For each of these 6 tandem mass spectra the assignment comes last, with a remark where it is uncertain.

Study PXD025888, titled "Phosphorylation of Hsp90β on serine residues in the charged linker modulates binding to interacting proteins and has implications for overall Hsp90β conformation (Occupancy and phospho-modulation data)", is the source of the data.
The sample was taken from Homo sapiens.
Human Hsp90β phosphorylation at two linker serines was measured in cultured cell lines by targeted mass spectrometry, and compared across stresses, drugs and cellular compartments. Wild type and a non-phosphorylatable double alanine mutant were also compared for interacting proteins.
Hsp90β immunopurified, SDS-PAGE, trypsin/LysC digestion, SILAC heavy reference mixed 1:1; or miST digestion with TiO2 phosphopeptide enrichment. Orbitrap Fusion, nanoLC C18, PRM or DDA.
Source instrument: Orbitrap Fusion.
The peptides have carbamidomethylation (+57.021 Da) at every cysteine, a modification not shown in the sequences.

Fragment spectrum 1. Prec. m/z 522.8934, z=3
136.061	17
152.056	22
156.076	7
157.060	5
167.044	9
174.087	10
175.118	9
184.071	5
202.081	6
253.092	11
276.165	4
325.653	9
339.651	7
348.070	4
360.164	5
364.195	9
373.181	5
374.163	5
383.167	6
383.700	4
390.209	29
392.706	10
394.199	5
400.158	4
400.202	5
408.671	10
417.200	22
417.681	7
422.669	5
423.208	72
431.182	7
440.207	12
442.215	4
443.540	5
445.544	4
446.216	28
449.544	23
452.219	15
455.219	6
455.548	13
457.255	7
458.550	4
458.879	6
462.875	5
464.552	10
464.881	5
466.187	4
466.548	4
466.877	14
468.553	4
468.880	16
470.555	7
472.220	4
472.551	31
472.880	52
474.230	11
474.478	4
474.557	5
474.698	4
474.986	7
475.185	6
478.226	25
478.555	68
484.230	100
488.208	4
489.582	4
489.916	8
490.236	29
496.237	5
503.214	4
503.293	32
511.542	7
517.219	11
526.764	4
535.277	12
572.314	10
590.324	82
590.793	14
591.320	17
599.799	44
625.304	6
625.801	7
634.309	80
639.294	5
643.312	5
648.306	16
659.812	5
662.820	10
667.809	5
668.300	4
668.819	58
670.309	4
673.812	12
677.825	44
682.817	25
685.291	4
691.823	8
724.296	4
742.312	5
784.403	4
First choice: NSS(ph)EREGHSINTR
Certainty: 0.95
Precursor error: +0.0 ppm; Organism: Homo sapiens; Measured neutral mass: 1565.658 Da; Order taken from the database: N1-S2, R5-E6
Assigned peaks: 174.087 = a2; 175.118 = y1; 184.071 = b2-H2O; 202.081 = b2; 276.165 = y2; 364.195 = y6^2+; 373.181 = y3-NH3; 383.700 = y7-H2O^2+; 390.209 = y3; 392.706 = y7^2+; 400.202 = y10^3+; 452.219 = internal HSIN; 472.220 = internal EREG; 490.236 = prec-H3PO4^3+; 503.293 = y4; 517.219 = prec-NH3^3+; 526.764 = y9-NH3^2+; 535.277 = y9^2+; 572.314 = y5-H2O; 590.324 = y5; 590.793 = y10-H2O^2+; 591.320 = y5 iso1; 599.799 = y10^2+; 634.309 = y11-H3PO4^2+; 677.825 = y12-H3PO4^2+; 685.291 = b6-H3PO4; 742.312 = b7-H3PO4; 784.403 = y7

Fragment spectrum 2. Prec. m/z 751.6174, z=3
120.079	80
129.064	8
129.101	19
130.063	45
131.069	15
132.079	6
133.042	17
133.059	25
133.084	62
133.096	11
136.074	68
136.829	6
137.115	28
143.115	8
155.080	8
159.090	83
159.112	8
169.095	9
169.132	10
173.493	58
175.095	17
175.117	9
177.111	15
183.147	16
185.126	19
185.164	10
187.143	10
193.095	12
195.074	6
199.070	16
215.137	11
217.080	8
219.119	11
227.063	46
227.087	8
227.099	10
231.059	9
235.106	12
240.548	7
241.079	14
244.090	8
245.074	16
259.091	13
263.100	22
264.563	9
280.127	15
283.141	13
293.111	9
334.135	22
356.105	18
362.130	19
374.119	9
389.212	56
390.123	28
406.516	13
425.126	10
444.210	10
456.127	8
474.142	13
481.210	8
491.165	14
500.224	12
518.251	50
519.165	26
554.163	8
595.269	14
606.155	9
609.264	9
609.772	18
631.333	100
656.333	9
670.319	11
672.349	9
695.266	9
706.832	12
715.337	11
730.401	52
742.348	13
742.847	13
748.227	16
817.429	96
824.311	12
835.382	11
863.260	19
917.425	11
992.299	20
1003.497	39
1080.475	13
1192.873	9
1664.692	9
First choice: (ac)-S(ph)DYENDDECWSVLEGFR(+10)
Certainty: 0.99
Precursor error: +1.0 ppm; Organism: Homo sapiens; Measured neutral mass: 2251.830 Da; Order taken from the database: S1-C9, G15-F16
Assigned peaks: 120.079 = imm(F); 133.042 = imm(C(cam)); 136.074 = imm(Y); 159.090 = imm(W); 185.126 = y1; 217.080 = internal DE-CO; 227.063 = b2-H3PO4; 231.059 = internal DD; 244.090 = internal EN; 245.074 = internal DE; 293.111 = internal YE; 334.135 = internal EGF; 389.212 = y3; 390.123 = b3-H3PO4; 474.142 = internal ENDD; 518.251 = y4; 519.165 = b4-H3PO4; 631.333 = y5; 730.401 = y6; 748.227 = b6-H3PO4; 817.429 = y7; 863.260 = b7-H3PO4; 992.299 = b8-H3PO4; 1003.497 = y8

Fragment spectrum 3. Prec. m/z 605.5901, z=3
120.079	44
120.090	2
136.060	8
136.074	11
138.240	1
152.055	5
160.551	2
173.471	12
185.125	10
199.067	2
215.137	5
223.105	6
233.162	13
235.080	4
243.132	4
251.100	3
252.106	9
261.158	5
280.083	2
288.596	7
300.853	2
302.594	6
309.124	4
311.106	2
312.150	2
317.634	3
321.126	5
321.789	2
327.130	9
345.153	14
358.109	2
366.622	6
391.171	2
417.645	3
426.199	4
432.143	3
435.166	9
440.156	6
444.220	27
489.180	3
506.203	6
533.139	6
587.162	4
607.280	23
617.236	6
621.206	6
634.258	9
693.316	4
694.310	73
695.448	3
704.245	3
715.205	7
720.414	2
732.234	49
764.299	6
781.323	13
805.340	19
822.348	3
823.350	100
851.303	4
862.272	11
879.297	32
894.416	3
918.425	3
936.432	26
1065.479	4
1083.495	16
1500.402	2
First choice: NHS(ph)NAQFIESYVCR(+10)
Certainty: 0.99
Precursor error: +0.1 ppm; Organism: Homo sapiens; Measured neutral mass: 1813.748 Da; Order taken from the database: N1-H2, S3-N4
Assigned peaks: 120.079 = imm(F); 136.074 = imm(Y); 185.125 = y1; 215.137 = internal IE-CO; 223.105 = internal SY-CO; 233.162 = internal FI-CO; 235.080 = b2-NH3; 243.132 = internal IE; 251.100 = internal SY; 252.106 = b2; 261.158 = internal FI; 302.594 = b5^2+; 317.634 = b6-H3PO4^2+; 321.126 = b3-H3PO4; 345.153 = y2; 358.109 = b6-NH3^2+; 366.622 = b6^2+; 391.171 = b7-H3PO4^2+; 435.166 = b4-H3PO4; 440.156 = b7^2+; 444.220 = y3; 506.203 = b5-H3PO4; 533.139 = b4; 607.280 = y4; 634.258 = b6-H3PO4; 694.310 = y5; 704.245 = a6; 715.205 = b6-NH3; 732.234 = b6; 781.323 = b7-H3PO4; 805.340 = y6-H2O; 823.350 = y6; 851.303 = a7; 862.272 = b7-NH3; 879.297 = b7; 894.416 = b8-H3PO4; 918.425 = y7-H2O; 936.432 = y7; 1065.479 = y8-H2O; 1083.495 = y8

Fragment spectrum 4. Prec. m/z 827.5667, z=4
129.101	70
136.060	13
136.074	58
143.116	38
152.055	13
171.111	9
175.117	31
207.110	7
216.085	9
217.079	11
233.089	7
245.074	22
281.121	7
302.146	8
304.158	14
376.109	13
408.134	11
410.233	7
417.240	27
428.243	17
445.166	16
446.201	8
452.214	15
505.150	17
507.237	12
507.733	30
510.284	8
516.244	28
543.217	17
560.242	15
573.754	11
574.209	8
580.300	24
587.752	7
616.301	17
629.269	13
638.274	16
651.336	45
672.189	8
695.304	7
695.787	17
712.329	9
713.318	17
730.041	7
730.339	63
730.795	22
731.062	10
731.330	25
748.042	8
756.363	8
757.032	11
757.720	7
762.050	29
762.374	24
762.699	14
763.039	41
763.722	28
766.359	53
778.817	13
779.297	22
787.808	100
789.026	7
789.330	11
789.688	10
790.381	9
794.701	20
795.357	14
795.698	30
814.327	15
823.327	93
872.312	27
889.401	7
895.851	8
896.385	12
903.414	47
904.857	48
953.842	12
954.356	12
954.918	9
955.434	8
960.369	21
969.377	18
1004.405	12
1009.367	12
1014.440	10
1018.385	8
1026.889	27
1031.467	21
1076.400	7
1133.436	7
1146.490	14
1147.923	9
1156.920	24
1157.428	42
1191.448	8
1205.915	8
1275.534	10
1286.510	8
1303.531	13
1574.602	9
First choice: GLKEGMNPS(ph)YDEYADS(ph)DEDQHDAYLER
Certainty: 0.98
Precursor error: +0.1 ppm; Organism: Homo sapiens; Measured neutral mass: 3306.238 Da; Order taken from the database: G1-L2, K3-E4, G5-M6, P8-D11, A14-D15
Assigned peaks: 136.074 = imm(Y); 143.116 = a2; 171.111 = b2; 175.117 = y1; 217.079 = internal DE-CO; 245.074 = internal DE; 304.158 = y2; 408.134 = internal YDE; 410.233 = b4-H2O; 417.240 = y3; 428.243 = b4; 446.201 = internal KEGM; 452.214 = y7^2+; 507.237 = y8-H2O^2+; 507.733 = y8-NH3^2+; 516.244 = y8^2+; 573.754 = y9^2+; 580.300 = y4; 587.752 = b11-H3PO4^2+; 616.301 = b6; 629.269 = y10-H2O^2+; 638.274 = y10^2+; 651.336 = y5; 672.189 = internal PS(ph)YDE; 695.787 = y11^2+; 712.329 = b7-H2O; 713.318 = b7-NH3; 730.339 = b7; 731.330 = b7 iso1; 766.359 = y6; 779.297 = y12^2+; 787.808 = y13-H3PO4^2+; 872.312 = y14^2+; 903.414 = y7; 904.857 = y15-H3PO4^2+; 953.842 = y15^2+; 954.356 = y15^2+ iso1; 969.377 = y16-H3PO4^2+; 1009.367 = y16-H2O^2+; 1014.440 = y8-NH3; 1018.385 = y16^2+; 1026.889 = y17-H3PO4^2+; 1031.467 = y8; 1146.490 = y9; 1275.534 = y10; 1303.531 = b12-H3PO4; 1574.602 = y13-H3PO4

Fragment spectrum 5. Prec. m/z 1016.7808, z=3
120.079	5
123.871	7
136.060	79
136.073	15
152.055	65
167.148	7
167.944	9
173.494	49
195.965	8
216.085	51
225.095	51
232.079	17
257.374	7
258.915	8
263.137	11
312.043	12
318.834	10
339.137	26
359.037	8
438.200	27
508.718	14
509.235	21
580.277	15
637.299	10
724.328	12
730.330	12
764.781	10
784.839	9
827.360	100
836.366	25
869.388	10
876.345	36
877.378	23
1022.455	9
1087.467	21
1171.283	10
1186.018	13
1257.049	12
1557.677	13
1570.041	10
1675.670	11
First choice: no reliable match
Measured neutral mass: 3047.321 Da

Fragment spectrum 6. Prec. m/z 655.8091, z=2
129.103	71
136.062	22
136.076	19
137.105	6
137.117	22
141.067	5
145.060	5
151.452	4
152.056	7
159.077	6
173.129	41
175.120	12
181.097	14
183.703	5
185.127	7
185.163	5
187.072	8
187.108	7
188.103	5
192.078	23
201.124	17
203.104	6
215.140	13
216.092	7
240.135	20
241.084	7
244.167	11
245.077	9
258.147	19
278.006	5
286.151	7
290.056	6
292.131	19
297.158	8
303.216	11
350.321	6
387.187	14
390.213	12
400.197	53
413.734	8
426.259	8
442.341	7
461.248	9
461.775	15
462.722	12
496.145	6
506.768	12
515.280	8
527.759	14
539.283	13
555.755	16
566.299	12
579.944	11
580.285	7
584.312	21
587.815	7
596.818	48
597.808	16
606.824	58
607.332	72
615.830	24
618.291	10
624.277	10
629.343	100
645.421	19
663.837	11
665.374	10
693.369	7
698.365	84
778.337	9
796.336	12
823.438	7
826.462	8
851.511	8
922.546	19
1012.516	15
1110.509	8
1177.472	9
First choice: SLGEKS(ph)PAASGAR
Certainty: 0.99
Precursor error: +0.7 ppm; Organism: Homo sapiens; Measured neutral mass: 1309.604 Da; Order taken from the database: S1-L2, P7-A8, S10-A12
Assigned peaks: 141.067 = internal AS-H2O; 145.060 = internal SG; 159.077 = internal AS; 173.129 = a2; 175.120 = y1; 187.072 = internal GE; 201.124 = b2; 240.135 = b3-H2O; 258.147 = b3; 286.151 = y3-NH3; 387.187 = b4; 390.213 = y4; 413.734 = y9-H3PO4^2+; 461.248 = y5; 462.722 = y9^2+; 506.768 = y11-H3PO4^2+; 515.280 = b5; 555.755 = y11^2+; 584.312 = b6-H3PO4; 606.824 = prec-H3PO4^2+; 607.332 = prec-H3PO4^2+ iso1; 629.343 = y7; 698.365 = y8-H3PO4; 778.337 = y8-H2O; 796.336 = y8; 823.438 = b9-H3PO4; 826.462 = y9-H3PO4; 1012.516 = y11-H3PO4; 1110.509 = y11